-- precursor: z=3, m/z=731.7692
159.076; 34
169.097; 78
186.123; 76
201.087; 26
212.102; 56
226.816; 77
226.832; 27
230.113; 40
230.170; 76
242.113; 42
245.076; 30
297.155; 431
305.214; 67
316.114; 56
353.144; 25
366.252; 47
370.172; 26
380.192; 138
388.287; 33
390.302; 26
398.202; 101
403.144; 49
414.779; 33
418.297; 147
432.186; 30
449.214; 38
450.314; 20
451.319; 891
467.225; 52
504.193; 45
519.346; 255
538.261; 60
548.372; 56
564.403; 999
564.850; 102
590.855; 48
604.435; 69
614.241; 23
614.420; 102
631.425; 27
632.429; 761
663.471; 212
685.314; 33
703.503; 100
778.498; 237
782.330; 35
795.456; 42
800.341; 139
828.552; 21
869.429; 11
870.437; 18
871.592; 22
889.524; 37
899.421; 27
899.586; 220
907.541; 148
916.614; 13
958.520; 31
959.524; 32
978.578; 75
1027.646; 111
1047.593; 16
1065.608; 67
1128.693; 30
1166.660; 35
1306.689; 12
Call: (+304.21)-LTIVPAQTSAEDVLK(+304.21)
Match confidence: secure, 99%
Monoisotopic mass: 2192.2913 Da
Error: -2.5 ppm
Explained intensity: 77%
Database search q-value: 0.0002
Precursor neutral mass: 2192.286 Da
Peaks accounted for:
ion	m/z
internal SA	159.076
internal PA	169.097
internal AE	201.087
internal QT-H2O	212.102
internal QT	230.113
internal ED	245.076
internal PAQ	297.155
whole tag	305.214
internal AED	316.114
a1	390.302
internal PAQT	398.202
internal SAED	403.144
b1	418.297
y1	451.319
b2	519.346
y2	564.403
a3	604.435
b3-H2O	614.420
b3	632.429
y3	663.471
y4	778.498
b5	828.552
a6	871.592
y5-H2O	889.524
b6	899.586
y5	907.541
y6	978.578
b7	1027.646
y7-H2O	1047.593
y7	1065.608
b8	1128.693
y8	1166.660

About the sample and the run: Protein cleavage by trypsin. Spectra from Orbitrap Fusion Lumos.